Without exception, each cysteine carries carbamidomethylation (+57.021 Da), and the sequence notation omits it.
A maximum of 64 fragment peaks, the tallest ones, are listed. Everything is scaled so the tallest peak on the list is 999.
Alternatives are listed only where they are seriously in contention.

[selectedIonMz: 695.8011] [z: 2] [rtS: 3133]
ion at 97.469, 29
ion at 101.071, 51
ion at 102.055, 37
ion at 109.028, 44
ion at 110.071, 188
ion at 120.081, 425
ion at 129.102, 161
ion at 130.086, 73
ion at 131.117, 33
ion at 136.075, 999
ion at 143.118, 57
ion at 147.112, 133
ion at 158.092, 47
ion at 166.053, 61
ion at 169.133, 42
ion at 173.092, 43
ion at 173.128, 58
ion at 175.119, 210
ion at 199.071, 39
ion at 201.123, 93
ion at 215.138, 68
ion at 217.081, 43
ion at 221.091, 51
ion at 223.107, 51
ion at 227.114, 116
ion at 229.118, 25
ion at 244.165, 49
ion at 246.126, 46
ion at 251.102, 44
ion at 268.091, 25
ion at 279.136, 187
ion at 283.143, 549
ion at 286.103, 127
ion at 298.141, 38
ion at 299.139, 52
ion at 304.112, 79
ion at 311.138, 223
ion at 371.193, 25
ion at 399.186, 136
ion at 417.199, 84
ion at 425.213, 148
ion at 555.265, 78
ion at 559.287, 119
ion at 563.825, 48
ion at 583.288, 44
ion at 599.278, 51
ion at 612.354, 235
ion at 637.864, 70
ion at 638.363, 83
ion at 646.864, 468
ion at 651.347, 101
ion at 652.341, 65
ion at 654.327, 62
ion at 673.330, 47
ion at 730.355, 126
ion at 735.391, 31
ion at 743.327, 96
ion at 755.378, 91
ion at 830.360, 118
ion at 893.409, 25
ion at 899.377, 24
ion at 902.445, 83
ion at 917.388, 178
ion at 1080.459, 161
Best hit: FYYSSGSSSPTHA, 0.99
Modifications: none
Calculated monoisotopic mass: 1389.5837 Da
Mass error: +2.8 ppm
Explained intensity: 46%
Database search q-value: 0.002
Protein match: Claudin-11 (Cldn11, Q60771)
Protein positions: 190-202
Cleavage: one end was not made by the enzyme
Order taken from the database: F1-Y2, G6-S7, P10-T11, H12-A13
Fragment annotation:
- y2, 227.114
- y4, 425.213
- y6, 599.278
- y8, 743.327
- y9, 830.360
- y10, 917.388
- y11, 1080.459
- b2, 311.138
- y10-H2O, 899.377
- a2, 283.143
- int YS-CO, 223.107
- int YS, 251.102
- imm. H, 110.071
- imm. F, 120.081
- imm. Y, 136.075

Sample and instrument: Origin (species): Mus musculus. Sample conditions: genotype: wild type. Protease for the digest: trypsin. The mass spectrometer used was Q Exactive Plus, with HCD as the fragmentation method.